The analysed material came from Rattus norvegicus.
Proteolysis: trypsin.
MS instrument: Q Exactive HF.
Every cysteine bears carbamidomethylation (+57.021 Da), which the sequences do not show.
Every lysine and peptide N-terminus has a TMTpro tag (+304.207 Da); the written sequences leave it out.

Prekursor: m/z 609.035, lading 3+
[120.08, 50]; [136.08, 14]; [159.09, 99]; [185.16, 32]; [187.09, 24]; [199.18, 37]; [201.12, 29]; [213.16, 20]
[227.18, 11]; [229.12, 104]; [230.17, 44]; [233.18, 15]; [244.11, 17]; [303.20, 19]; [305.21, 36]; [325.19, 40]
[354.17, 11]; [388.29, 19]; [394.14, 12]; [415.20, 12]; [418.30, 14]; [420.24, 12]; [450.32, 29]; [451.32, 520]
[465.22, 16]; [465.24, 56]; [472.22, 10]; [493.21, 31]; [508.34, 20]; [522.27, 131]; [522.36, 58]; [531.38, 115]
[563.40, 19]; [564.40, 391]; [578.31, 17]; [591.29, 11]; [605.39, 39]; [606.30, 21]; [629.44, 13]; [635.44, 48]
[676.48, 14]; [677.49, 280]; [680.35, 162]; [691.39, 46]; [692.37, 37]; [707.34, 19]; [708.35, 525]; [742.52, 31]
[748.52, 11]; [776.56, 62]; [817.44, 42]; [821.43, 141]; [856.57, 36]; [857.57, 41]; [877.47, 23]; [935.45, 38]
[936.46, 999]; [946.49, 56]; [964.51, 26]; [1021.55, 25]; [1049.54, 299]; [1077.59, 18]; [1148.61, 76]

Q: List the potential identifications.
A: CGWLDLVLLK
Reliability: firm, 99%

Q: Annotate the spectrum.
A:
- imm. W, 159.09
- internal LV-CO, 185.16
- internal LL-CO, 199.18
- internal LD-CO, 201.12
- internal LV, 213.16
- internal LL, 227.18
- internal LD, 229.12
- internal GW, 244.11
- cleaved tag, 305.21
- internal WLD, 415.20
- y1+, 451.32
- b1+, 465.24
- internal GWLD, 472.22
- b2+, 522.27
- y2+, 564.40
- y3+, 677.49
- a3+, 680.35
- b3+, 708.35
- y4+, 776.56
- b4+, 821.43
- b5+, 936.46
- a6+, 1021.55
- b6+, 1049.54
- b7+, 1148.61

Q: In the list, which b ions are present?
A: b1, b2, b3, b4, b5, b6 and b7.

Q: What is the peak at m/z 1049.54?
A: m/z 1049.54, ion b6+, the first 6 residues (CGWLDL), charge 1+.

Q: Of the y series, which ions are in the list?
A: y1, y2, y3 and y4.